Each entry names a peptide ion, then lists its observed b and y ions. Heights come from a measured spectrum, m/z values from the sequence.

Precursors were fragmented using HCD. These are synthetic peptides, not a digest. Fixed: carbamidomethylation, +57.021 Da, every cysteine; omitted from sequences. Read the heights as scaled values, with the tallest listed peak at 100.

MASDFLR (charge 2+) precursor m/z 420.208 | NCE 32
175.119 29 y1
203.085 19 b2
288.203 5 y2
290.117 2 b3
435.271 60 y3
550.298 14 y4
637.330 100 y5
708.367 92 y6

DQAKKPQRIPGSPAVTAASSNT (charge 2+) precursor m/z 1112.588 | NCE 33
234.108 12 y2
244.093 88 b2
315.130 67 b3
321.140 7 y3
408.173 11 y4
443.225 11 b4
479.210 7 y5
550.247 8 y6
571.320 56 b5
651.294 13 y7
653.865 5 b12++
737.910 43 b14++
750.363 5 y8
787.444 49 b15++
796.431 6 b7
827.431 7 y17++
837.968 50 b16++
873.487 71 b17++
891.479 16 y18++
909.005 100 b18++
918.453 15 y10
952.532 61 b8
955.526 7 y19++
996.037 22 b20++
1053.059 42 b21++
1055.074 23 y21++
1065.616 47 b9
1159.559 25 y13
1219.691 8 b11
1306.723 11 b12
1474.812 6 b14
1653.855 10 y17

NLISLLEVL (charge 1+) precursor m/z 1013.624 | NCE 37
132.102 3 y1
228.134 100 b2
231.170 3 y2
341.218 53 b3
428.250 21 b4
541.334 9 b5
654.419 2 b6

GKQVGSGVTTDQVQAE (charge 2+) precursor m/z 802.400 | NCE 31
148.060 53 y1
186.124 26 b2
219.098 51 y2
314.182 23 b3
347.156 63 y3
413.251 63 b4
470.272 14 b5
515.762 12 b11++
557.304 26 b6
579.791 37 b12++
614.326 14 b7
629.325 35 b13++
693.355 16 b14++
713.394 70 b8
728.873 26 b15++
814.442 35 b9
915.489 23 b10
1030.516 35 b11
1158.575 91 b12
1257.643 100 b13
1385.702 19 b14

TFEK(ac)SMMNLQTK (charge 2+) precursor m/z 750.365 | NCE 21
147.113 12 y1
248.160 31 y2
249.123 30 b2
376.219 25 y3
378.166 19 b3
489.303 16 y4
548.271 38 b4
561.786 9 y9++
603.346 24 y5
626.307 86 y10++
635.304 12 b5
699.841 14 y11++
734.387 36 y6
766.344 6 b6
865.427 35 y7
897.384 9 b7
952.459 100 y8
1122.565 39 y9
1124.511 18 b9
1251.607 37 y10
1252.570 13 b10
1353.618 8 b11

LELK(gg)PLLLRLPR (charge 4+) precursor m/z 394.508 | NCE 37
175.119 6 y1
243.134 17 b2
272.172 4 y2
326.559 1 y8+++
327.724 4 y5++
356.218 2 b3
384.266 14 y6++
385.256 5 y3
440.808 16 y7++
489.335 100 y8++
610.404 4 y9++
654.441 1 y5
767.525 2 y6
880.609 1 y7
977.662 1 y8

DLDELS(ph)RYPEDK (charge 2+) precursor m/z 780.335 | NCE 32
147.113 54 y1
229.118 22 b2
262.140 100 y2
344.145 30 b3
473.188 16 b4
488.235 34 y4
608.766 6 y9++
651.298 8 y5
807.400 10 y6
1087.482 14 y8

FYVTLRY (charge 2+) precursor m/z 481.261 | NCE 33
182.081 2 y1
311.139 17 b2
338.182 2 y2
451.266 7 y3
552.314 43 y4
651.382 100 y5
814.446 24 y6